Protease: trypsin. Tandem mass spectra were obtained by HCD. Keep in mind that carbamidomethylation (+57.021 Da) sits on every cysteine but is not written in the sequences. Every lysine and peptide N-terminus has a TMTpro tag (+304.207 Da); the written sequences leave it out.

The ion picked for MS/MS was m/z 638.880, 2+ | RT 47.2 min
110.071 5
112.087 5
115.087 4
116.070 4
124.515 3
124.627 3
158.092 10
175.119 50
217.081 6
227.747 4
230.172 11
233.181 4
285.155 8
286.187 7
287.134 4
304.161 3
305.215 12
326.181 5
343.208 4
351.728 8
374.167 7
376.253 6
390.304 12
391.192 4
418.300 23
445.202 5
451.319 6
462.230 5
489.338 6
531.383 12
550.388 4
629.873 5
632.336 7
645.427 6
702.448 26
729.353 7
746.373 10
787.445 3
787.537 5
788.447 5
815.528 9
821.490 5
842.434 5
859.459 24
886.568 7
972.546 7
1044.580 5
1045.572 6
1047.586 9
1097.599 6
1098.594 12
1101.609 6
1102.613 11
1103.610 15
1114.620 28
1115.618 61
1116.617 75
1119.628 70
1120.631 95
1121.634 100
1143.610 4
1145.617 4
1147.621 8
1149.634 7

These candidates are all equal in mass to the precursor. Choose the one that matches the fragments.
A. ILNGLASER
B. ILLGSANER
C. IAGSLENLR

(A)
Matched b and y ions stand at 13 for A, 6 for B and 4 for C.

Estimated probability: 99%
Fragment annotation: 112.09 is immonium R-NH3, 158.09 is y1-NH3, 175.12 is y1, 285.16 is int(LNG), 287.13 is y2-NH3, 304.16 is y2, 305.22 is whole tag, 374.17 is y3-NH3, 390.30 is a1, 391.19 is y3, 418.30 is b1, 445.20 is y4-NH3, 462.23 is y4, 531.38 is b2, 629.87 is precursor-H2O(2+), 632.34 is y6, 645.43 is b3, 702.45 is b4, 729.35 is y7-NH3, 746.37 is y7, 787.54 is a5, 815.53 is b5, 842.43 is y8-NH3, 859.46 is y8, 886.57 is b6